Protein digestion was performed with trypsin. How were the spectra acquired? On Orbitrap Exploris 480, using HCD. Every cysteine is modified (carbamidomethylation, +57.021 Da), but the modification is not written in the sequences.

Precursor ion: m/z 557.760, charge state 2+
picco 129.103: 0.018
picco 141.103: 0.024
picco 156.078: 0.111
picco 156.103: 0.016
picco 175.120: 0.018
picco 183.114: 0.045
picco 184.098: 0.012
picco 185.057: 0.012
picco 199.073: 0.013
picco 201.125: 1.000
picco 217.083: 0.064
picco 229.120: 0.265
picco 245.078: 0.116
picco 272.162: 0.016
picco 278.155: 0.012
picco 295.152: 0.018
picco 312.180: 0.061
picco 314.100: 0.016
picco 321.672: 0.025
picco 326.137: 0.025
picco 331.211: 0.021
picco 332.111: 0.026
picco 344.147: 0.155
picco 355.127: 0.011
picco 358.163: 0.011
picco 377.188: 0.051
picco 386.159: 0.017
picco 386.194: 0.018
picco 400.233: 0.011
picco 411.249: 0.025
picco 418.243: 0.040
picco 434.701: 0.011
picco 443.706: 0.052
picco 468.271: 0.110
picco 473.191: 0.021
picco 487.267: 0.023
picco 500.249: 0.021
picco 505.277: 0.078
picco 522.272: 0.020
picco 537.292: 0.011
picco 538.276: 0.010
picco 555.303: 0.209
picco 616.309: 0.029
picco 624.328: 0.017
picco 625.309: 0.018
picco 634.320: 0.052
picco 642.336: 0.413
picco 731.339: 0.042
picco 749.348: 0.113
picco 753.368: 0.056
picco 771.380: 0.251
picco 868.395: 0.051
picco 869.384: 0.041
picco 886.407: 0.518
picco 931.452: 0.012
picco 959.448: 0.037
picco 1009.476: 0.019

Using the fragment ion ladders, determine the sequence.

Precursor m/z 557.760, charge 2+, neutral mass 1113.505 Da.

We read the y series from the C-terminus, starting from water plus a proton (19.018):
y1 156.078: +137.060 = H
y2 312.180: +156.102 = R
y3 411.249: +99.069 = V
y4 468.271: +57.022 = G
y5 555.303: +87.032 = S
y6 642.336: +87.033 = S
y7 771.380: +129.044 = E
y8 886.407: +115.027 = D
Difference between MH+ and the last y ion: 228.11 = a mass that would fit D + L/I, or E + V, or M + P, or N + N

b-ion series, N-terminus onward, starting at 1.007 (a proton):
b2 229.120: +228.113 = a mass that would fit D + L/I, or E + V, or M + P
b3 344.147: +115.027 = D
b4 473.191: +129.044 = E
b 959.448: +486.257 = residues not identified by this step
Subtracting water and the last b ion from MH+: 137.05 = H

That gives <gap 228.113>DESSGVRH; these steps do not settle the rest.

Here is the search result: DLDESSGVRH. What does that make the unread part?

- DL: calculated 228.111, observed 228.113
Whole peptide: calculated 1113.505 Da, measured 1113.505.

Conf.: very strong
Fragment assignments: 156.078 -> y1+ | 199.073 -> internal ES-H2O | 201.125 -> a2+ | 217.083 -> internal ES | 229.120 -> b2+ | 245.078 -> internal DE | 278.155 -> y5++ | 295.152 -> y2-NH3+ | 312.180 -> y2+ | 314.100 -> internal DES-H2O | 321.672 -> y6++ | 326.137 -> b3-H2O+ | 332.111 -> internal DES | 344.147 -> b3+ | 358.163 -> internal LDE | 377.188 -> y7-H2O++ | 386.194 -> y7++ | 400.233 -> internal SGVR | 411.249 -> y3+ | 434.701 -> y8-H2O++ | 443.706 -> y8++ | 468.271 -> y4+ | 473.191 -> b4+ | 500.249 -> y9++ | 537.292 -> y5-H2O+ | 538.276 -> y5-NH3+ | 555.303 -> y5+ | 624.328 -> y6-H2O+ | 625.309 -> y6-NH3+ | 642.336 -> y6+ | 753.368 -> y7-H2O+ | 771.380 -> y7+ | 868.395 -> y8-H2O+ | 869.384 -> y8-NH3+ | 886.407 -> y8+ | 931.452 -> a9+ | 959.448 -> b9+